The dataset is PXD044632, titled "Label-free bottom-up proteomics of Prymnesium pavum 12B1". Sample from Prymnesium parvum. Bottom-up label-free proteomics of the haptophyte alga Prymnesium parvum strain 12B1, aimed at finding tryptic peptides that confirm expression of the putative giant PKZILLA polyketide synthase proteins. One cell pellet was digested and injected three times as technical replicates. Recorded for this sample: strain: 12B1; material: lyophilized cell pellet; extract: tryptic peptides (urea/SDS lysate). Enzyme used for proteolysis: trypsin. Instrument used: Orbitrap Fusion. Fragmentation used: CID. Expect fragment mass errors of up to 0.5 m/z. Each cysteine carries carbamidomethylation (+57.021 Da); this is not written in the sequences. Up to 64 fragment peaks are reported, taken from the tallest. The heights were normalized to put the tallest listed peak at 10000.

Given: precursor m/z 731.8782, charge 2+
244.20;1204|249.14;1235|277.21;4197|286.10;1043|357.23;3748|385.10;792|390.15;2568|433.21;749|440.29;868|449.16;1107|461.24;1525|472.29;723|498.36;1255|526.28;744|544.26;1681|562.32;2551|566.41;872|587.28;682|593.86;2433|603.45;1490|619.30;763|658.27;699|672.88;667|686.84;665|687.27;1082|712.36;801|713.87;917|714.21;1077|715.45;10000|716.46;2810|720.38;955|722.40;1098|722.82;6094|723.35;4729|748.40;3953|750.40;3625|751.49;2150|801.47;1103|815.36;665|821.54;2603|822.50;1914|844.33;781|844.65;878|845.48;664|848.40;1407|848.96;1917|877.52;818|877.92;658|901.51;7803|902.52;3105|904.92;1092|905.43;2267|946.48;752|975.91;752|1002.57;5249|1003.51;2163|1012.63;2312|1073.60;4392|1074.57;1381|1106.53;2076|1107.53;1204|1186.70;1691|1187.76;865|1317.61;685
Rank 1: FEIATGEPFNPIK (confidence 99%)
Mods: none
Formula: C69H103N15O20
Theoretical neutral mass: 1461.7504 Da
Explained intensity: 61%
Bonds covered: 9 of 12
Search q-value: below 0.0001
Order taken from the database: F9-N10, P11-K13
Fragment ions:
244.20;1204 n/a|249.14;1235 a2|277.21;4197 b2|286.10;1043 n/a|357.23;3748 y3|385.10;792 n/a|390.15;2568 b3|433.21;749 a4|440.29;868 n/a|449.16;1107 n/a|461.24;1525 b4|472.29;723 n/a|498.36;1255 n/a|526.28;744 n/a|544.26;1681 b5-H2O|562.32;2551 b5|566.41;872 n/a|587.28;682 n/a|593.86;2433 y11^2|603.45;1490 n/a|619.30;763 b6|658.27;699 y12^2|672.88;667 n/a|686.84;665 n/a|687.27;1082 n/a|712.36;801 n/a|713.87;917 n/a|714.21;1077 n/a|715.45;10000 y6|716.46;2810 y6 M+1|720.38;955 a7|722.40;1098 n/a|722.82;6094 p-H2O^2|723.35;4729 n/a|748.40;3953 b7|750.40;3625 n/a|751.49;2150 n/a|801.47;1103 n/a|815.36;665 n/a|821.54;2603 n/a|822.50;1914 n/a|844.33;781 n/a|844.65;878 n/a|845.48;664 b8|848.40;1407 n/a|848.96;1917 n/a|877.52;818 n/a|877.92;658 n/a|901.51;7803 y8|902.52;3105 y8 M+1|904.92;1092 n/a|905.43;2267 n/a|946.48;752 n/a|975.91;752 n/a|1002.57;5249 y9|1003.51;2163 y9 M+1|1012.63;2312 n/a|1073.60;4392 y10|1074.57;1381 y10 M+1|1106.53;2076 b10|1107.53;1204 b10 M+1|1186.70;1691 y11|1187.76;865 y11 M+1|1317.61;685 n/a